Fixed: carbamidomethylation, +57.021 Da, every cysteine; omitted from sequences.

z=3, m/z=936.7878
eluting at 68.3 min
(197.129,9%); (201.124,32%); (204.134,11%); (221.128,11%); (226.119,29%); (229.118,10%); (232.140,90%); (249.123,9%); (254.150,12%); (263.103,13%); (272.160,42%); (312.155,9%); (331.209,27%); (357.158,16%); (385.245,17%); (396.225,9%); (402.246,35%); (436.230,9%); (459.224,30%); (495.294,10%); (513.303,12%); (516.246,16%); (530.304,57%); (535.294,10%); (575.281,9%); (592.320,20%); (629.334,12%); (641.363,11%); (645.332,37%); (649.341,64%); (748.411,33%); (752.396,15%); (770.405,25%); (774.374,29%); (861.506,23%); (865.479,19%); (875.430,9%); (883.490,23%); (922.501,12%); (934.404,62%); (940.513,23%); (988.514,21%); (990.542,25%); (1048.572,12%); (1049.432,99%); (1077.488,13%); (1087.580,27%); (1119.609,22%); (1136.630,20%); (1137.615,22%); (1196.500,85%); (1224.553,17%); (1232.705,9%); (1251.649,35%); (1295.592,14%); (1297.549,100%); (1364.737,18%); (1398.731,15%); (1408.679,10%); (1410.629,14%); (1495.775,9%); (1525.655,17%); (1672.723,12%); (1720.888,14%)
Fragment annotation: 232.14 y2; 331.21 y3; 402.25 y4; 530.30 y6; 645.33 y7; 774.37 y8; 934.40 y9; 1049.43 y10; 1196.50 y11; 1297.55 y12; 1410.63 y13; 1525.66 y14; 1672.72 y15; 201.12 b2; 272.16 b3; 385.25 b4; 513.30 b5; 641.36 b6; 770.41 b7; 883.49 b8; 940.51 b9; 1136.63 b11; 1398.73 b13; 254.15 b3-H2O; 495.29 b5-H2O; 752.40 b7-H2O; 865.48 b8-H2O; 922.50 b9-H2O; 1119.61 b11-NH3; 197.13 int. PV; 221.13 int. TF-CO; 229.12 int. DI; 249.12 int. TF; 263.10 int. FD; 459.22 int. PVFD
Proposed peptide: SLALQQELGPVFDITFDCEDGAAVGR
Estimated probability: 0.99
PTMs: only the fixed ones
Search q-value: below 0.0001
Species: Cupriavidus necator
Order not shown by the fragments: S1-L2, P10-V11, G21-A22, G25-R26

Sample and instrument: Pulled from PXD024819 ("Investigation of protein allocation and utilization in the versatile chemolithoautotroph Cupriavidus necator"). Organism(s): Cupriavidus necator H16. The proteins were cleaved with trypsin. Fragmentation was carried out by HCD, with Q Exactive HF as the instrument.